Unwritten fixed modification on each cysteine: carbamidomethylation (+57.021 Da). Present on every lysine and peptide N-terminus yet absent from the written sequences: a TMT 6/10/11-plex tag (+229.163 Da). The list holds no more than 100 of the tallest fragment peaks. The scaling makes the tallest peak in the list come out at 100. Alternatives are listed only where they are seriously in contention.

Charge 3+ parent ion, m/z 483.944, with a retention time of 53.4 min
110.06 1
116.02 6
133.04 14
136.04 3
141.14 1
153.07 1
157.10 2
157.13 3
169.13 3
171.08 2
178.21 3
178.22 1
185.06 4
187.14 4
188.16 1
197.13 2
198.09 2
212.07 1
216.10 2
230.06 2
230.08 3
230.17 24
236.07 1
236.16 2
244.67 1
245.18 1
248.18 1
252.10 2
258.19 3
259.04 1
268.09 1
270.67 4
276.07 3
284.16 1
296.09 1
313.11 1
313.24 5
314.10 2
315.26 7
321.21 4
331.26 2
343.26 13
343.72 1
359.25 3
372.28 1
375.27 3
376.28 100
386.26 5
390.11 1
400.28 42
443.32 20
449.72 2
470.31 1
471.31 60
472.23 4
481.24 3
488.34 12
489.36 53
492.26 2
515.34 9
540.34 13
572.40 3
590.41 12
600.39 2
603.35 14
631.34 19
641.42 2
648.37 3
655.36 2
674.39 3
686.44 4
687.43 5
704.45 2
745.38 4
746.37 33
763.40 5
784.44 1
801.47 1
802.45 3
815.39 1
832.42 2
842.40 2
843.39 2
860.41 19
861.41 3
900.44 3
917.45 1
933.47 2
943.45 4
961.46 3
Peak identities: 376.28 y1+ | 489.36 y2+ | 245.18 y2++ | 590.41 y3+ | 704.45 y4+ | 343.26 b1+ | 400.28 b2+ | 471.31 b3+ | 631.34 b4+ | 746.37 b5+ | 860.41 b6+ | 961.46 b7+ | 359.25 y1-NH3+ | 572.40 y3-H2O+ | 686.44 y4-H2O+ | 687.43 y4-NH3+ | 343.72 y4-H2O++ | 801.47 y5-H2O+ | 802.45 y5-NH3+ | 842.40 b6-H2O+ | 843.39 b6-NH3+ | 943.45 b7-H2O+ | 315.26 a1+ | 372.28 a2+ | 443.32 a3+ | 603.35 a4+ | 832.42 a6+ | 933.47 a7+ | 198.09 int. NT-H2O | 216.10 int. NT | 230.08 int. DN | 276.07 int. CD | 390.11 int. CDN | 133.04 immonium C(cam) | 230.17 whole tag
Peptide: LGACDNTLK (high)
Mods: only the fixed ones; Intensity explained: 76%; Source protein: Serpin family C member 1 (SERPINC1, A0ABI7WBG2); Residues whose order the peaks leave open: none

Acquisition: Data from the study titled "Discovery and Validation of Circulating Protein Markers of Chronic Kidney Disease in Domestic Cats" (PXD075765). The origin of the sample is Felis catus. Automated serum protein digestion on a liquid handler; nano RP-LC (C18, 50 cm, 180 min) on Orbitrap Fusion Lumos, positive DDA with HCD; cohort 2 used Vanquish Neo and FAIMS Pro (CV -45/-60/-75 V). Protein cleavage by trypsin. Mass spectrometer: Orbitrap Fusion Lumos.